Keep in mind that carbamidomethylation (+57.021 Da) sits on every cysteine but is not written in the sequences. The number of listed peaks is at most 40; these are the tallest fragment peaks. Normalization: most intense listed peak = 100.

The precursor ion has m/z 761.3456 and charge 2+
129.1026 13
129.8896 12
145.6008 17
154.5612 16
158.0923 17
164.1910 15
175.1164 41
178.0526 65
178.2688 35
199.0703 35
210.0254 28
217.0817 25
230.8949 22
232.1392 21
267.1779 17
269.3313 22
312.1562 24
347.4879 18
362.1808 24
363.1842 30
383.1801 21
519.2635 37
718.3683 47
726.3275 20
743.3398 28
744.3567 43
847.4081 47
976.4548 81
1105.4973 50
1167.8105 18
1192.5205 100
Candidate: ESLSEEEAQK[Formyl]MGR, 0.90
Share of listed intensity explained: 56%
Bond coverage: 10 of 12
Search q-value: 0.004
Source protein: Serrate RNA effector molecule homolog (Srrt, Q99MR6)
Organism: Mus musculus
Order not fixed by the main ion series: E1-S2, A8-Q9
Labelled peaks:
129.1026 13 ?
129.8896 12 ?
145.6008 17 ?
154.5612 16 ?
158.0923 17 y1-NH3
164.1910 15 ?
175.1164 41 y1
178.0526 65 ?
178.2688 35 ?
199.0703 35 b2-H2O
210.0254 28 ?
217.0817 25 b2
230.8949 22 ?
232.1392 21 y2
267.1779 17 ?
269.3313 22 ?
312.1562 24 b3-H2O
347.4879 18 ?
362.1808 24 ?
363.1842 30 y3
383.1801 21 ?
519.2635 37 y4
718.3683 47 y6
726.3275 20 ?
743.3398 28 ?
744.3567 43 ?
847.4081 47 y7
976.4548 81 y8
1105.4973 50 y9
1167.8105 18 ?
1192.5205 100 y10

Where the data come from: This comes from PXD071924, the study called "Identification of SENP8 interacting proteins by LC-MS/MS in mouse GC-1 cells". Taxonomy: Mus musculus. Conditions of this sample: strain: GC-1 spermatogonial cell line; material: cell lysate; genotype: Flag-SENP8 overexpression; extract: anti-Flag immunoprecipitation, in-gel digest. The peptides result from digestion with trypsin. The instrument used was Orbitrap Fusion Lumos. The peak lists were processed by MaxQuant, which moves fragments of known charge to their 1+ m/z.